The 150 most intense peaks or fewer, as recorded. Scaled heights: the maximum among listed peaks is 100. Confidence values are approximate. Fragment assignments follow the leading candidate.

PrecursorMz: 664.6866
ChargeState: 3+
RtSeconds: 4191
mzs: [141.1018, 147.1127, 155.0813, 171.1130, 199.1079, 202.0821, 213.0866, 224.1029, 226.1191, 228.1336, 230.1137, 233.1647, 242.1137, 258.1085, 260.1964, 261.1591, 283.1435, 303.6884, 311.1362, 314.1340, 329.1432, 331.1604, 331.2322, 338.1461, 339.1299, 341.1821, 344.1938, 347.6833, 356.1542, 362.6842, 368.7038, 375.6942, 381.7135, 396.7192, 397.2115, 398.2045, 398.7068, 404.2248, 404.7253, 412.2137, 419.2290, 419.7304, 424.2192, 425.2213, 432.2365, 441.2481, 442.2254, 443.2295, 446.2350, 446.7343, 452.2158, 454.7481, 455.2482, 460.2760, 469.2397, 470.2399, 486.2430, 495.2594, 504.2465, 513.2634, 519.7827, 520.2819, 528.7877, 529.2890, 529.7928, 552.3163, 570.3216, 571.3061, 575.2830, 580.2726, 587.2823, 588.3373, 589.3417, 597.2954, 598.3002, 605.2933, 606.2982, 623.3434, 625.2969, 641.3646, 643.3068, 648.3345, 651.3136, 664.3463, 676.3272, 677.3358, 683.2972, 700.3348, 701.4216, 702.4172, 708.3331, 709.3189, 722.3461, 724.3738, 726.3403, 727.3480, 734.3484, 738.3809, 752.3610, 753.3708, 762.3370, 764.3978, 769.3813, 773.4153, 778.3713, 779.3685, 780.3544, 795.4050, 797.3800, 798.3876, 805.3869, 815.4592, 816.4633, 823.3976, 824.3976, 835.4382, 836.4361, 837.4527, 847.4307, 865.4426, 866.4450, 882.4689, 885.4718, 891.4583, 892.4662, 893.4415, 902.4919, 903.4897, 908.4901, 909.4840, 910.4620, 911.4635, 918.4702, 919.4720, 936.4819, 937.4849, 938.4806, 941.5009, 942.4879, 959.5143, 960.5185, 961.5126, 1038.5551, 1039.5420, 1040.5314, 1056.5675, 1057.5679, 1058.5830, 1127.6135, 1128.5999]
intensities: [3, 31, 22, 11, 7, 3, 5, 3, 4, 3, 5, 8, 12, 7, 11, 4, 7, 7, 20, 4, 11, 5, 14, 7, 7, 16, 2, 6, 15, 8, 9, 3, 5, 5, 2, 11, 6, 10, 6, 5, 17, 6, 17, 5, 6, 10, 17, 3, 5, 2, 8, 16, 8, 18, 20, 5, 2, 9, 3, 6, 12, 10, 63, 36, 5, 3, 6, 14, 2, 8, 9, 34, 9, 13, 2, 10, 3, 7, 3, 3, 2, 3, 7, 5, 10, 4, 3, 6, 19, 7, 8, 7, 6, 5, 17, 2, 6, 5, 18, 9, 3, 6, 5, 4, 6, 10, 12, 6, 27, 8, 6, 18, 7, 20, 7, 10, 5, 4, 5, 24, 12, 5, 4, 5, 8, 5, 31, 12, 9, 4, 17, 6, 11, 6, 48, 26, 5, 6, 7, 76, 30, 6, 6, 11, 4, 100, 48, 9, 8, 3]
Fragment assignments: 147.1127 [y1]; 260.1964 [y2]; 331.2322 [y3]; 460.2760 [y4]; 588.3373 [y5]; 701.4216 [y6]; 815.4592 [y7]; 902.4919 [y8]; 959.5143 [y9]; 1056.5675 [y10]; 528.7877 [y10++]; 1127.6135 [y11]; 199.1079 [b2]; 314.1340 [b3]; 442.2254 [b4]; 605.2933 [b5]; 752.3610 [b6]; 865.4426 [b7]; 936.4819 [b8]; 570.3216 [y5-H2O]; 571.3061 [y5-NH3]; 885.4718 [y8-NH3]; 941.5009 [y9-H2O]; 942.4879 [y9-NH3]; 1038.5551 [y10-H2O]; 1039.5420 [y10-NH3]; 519.7827 [y10-H2O++]; 424.2192 [b4-H2O]; 587.2823 [b5-H2O]; 734.3484 [b6-H2O]; 847.4307 [b7-H2O]; 918.4702 [b8-H2O]; 171.1130 [a2]; 837.4527 [a7]; 908.4901 [a8]; 155.0813 [internal PG]; 202.0821 [internal SN]; 213.0866 [internal PD]; 224.1029 [internal PGS-H2O]; 226.1191 [internal APG]; 228.1336 [internal NI]; 230.1137 [internal QE-CO]; 233.1647 [internal FL-CO]; 242.1137 [internal PGS]; 258.1085 [internal QE]; 261.1591 [internal FL]; 283.1435 [internal YF-CO]; 311.1362 [internal YF]; 329.1432 [internal QEA]; 341.1821 [internal PDK]; 356.1542 [internal PGSN]; 469.2397 [internal PGSNI]; 495.2594 [internal YFLA]; 504.2465 [internal PDKY]; 552.3163 [internal KYFL]; 597.2954 [internal PGSNIQ]; 651.3136 [internal PDKYF]; 764.3978 [internal PDKYFL]; 425.2213 [b4-H2O isotope]; 443.2295 [b4 isotope]; 470.2399 [internal PGSNI isotope]; 520.2819 [y10-H2O++ isotope]; 529.2890 [y10++ isotope]; 529.7928 [y10++ 2nd isotope]; 589.3417 [y5 isotope]; 598.3002 [internal PGSNIQ isotope]; 606.2982 [b5 isotope]; 753.3708 [b6 isotope]; 816.4633 [y7 isotope]; 866.4450 [b7 isotope]; 903.4897 [y8 isotope]; 919.4720 [b8-H2O isotope]; 937.4849 [b8 isotope]; 938.4806 [b8 2nd isotope]; 960.5185 [y9 isotope]; 1057.5679 [y10 isotope]
Top candidate: TPDKYFLAPGSNIQEAIK (prob. 0.99)
Elemental formula: C91H142N22O28; Theoretical neutral mass: 1991.0364 Da; Intensity explained: 69%; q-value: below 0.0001; Protein: DNA-directed RNA polymerase subunit beta' (rpoC, Q8DS47); Position in protein: 591-608; Taxon: Streptococcus mutans; Precursor neutral mass: 1991.038 Da

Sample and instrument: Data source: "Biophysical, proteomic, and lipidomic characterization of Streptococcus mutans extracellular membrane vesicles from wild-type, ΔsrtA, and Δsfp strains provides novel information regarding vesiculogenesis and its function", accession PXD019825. The sample comes from Streptococcus mutans serotype C. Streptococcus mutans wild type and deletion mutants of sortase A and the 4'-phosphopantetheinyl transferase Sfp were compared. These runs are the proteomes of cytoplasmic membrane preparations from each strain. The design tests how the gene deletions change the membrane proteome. Recorded for this sample: material: cytoplasmic membrane; medium: Terleckyj defined medium; genotype: wild type. The proteins were cleaved with trypsin. Source instrument: Q Exactive HF.